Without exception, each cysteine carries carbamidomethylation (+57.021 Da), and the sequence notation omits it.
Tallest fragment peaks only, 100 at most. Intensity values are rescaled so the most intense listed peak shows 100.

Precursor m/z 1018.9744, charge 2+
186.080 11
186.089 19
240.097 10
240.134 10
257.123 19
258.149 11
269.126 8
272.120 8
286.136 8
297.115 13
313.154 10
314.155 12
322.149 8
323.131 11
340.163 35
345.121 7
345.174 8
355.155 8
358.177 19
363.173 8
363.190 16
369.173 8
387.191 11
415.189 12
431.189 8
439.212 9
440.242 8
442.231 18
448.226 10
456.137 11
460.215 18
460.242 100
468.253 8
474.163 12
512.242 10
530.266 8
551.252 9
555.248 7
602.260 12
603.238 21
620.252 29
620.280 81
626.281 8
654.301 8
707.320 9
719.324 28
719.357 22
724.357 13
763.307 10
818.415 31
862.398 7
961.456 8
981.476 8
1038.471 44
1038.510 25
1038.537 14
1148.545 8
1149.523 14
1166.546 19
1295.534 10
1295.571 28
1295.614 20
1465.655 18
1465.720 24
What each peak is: 363.190 (y3), 460.242 (y4), 620.280 (y5), 719.357 (y6), 818.415 (y7), 981.476 (y8), 1038.510 (y9), 1166.546 (y10), 1295.614 (y11), 1465.720 (y13), 186.089 (b2), 257.123 (b3), 358.177 (b4), 258.149 (y2-H2O), 345.174 (y3-H2O), 442.231 (y4-H2O), 602.260 (y5-H2O), 603.238 (y5-NH3), 1148.545 (y10-H2O), 1149.523 (y10-NH3), 240.097 (b3-NH3), 340.163 (b4-H2O), 555.248 (b6-NH3), 724.357 (b8-H2O), 1038.471 (b11-H2O), 387.191 (internal ATVD), 415.189 (internal DGLE), 448.226 (internal QGYV)
Shortlist: {"ANATVDGLEQGYVVCPSEK": "very high"}
Molecular formula: C86H137N23O32S
Cleavages seen: 13 of 18
Protein: ATP-dependent RNA helicase DDX18 (DDX18, Q9NVP1)
Species: Homo sapiens
Observed mass: 2035.934 Da
Stretches of unproven order: A1-N2, V5-D6, G7-L8, S17-K19

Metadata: Taxon: Homo sapiens. Recorded for this sample: material: induced pluripotent stem cells; strain: 32R1-P32. The sample was digested using trypsin. The experiment used TripleTOF 5600 as its mass spectrometer.